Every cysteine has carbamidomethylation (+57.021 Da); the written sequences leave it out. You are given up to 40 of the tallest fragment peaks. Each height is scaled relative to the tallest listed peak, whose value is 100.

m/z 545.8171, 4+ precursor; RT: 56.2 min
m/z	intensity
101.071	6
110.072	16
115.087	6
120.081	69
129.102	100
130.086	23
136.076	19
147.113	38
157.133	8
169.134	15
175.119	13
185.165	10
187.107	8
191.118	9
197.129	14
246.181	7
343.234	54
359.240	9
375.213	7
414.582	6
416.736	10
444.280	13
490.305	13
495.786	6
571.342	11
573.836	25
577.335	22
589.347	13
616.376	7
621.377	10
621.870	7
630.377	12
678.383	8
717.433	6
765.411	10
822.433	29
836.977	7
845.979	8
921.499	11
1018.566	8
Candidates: {"AFRLTKDSVKIVGSTSFPVK": 0.99}
Monoisotopic mass: 2179.2365 Da
Precursor error: +1.3 ppm
Source protein: Zona pellucida-binding protein 1 (ZPBP, Q9BS86)
Position in protein: 52-71
Species: Homo sapiens
Precursor neutral mass: 2179.239 Da
Fragment annotation: {"y1": 147.113, "y2": 246.181, "y3": 343.234, "y4": 490.305, "y5": 577.335, "y6": 678.383, "y7": 765.411, "y8": 822.433, "y9": 921.499, "b3": 375.213, "b5": 589.347, "b6": 717.433, "b7^2": 416.736, "b9": 1018.566, "b10^2": 573.836, "b11^2": 630.377, "b16^2": 845.979, "y1-H2O": 129.102, "y1-NH3": 130.086, "b5-H2O": 571.342, "b11-H2O^2": 621.377, "b11-NH3^2": 621.870, "b16-H2O^2": 836.977, "a2": 191.118, "int(PV-CO)": 169.134, "int(SV)": 187.107, "int(PV)": 197.129, "immonium F": 120.081}

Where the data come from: Species of origin: Homo sapiens. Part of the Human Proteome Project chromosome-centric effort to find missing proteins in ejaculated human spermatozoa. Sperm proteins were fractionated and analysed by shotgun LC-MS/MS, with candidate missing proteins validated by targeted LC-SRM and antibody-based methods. Conditions of this sample: material: ejaculated spermatozoa. The protein sample was treated with trypsin for digestion. The peptide ions were fragmented by HCD.